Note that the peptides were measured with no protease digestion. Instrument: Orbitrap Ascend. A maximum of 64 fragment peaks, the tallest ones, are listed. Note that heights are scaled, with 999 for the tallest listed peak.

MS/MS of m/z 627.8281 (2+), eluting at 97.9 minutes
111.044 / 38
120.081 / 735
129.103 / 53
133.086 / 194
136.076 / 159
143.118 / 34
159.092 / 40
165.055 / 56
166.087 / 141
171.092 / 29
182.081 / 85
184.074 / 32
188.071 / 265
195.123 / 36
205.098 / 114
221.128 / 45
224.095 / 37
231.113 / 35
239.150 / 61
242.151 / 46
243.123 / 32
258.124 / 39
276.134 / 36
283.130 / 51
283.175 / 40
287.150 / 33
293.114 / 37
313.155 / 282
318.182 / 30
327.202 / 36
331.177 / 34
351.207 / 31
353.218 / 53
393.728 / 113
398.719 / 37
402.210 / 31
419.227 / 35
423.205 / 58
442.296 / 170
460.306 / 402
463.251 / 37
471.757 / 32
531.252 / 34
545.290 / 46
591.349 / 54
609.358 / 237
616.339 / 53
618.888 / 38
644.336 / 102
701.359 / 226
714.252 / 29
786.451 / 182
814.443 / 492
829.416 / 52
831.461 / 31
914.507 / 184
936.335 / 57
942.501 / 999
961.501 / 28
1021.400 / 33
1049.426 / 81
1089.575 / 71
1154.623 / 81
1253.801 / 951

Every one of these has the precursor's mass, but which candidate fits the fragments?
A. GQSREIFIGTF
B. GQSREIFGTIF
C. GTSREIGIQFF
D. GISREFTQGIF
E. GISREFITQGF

Chosen: C (GTSREIGIQFF). Matches among the b and y ions: 3 for A, 3 for B, 11 for C, 3 for D and 3 for E.

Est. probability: 99%
Peak identities:
  166.09 y1
  313.16 y2
  402.21 b4
  531.25 b5
  644.34 b6
  701.36 b7
  814.44 b8
  942.50 b9
  471.76 b9^2+
  1089.58 b10
  545.29 b10^2+
  423.21 y3-H2O
  398.72 b8-H2O^2+
  616.34 a6
  786.45 a8
  914.51 a9
  242.15 int IQ
  276.13 int QF
  120.08 imm(F)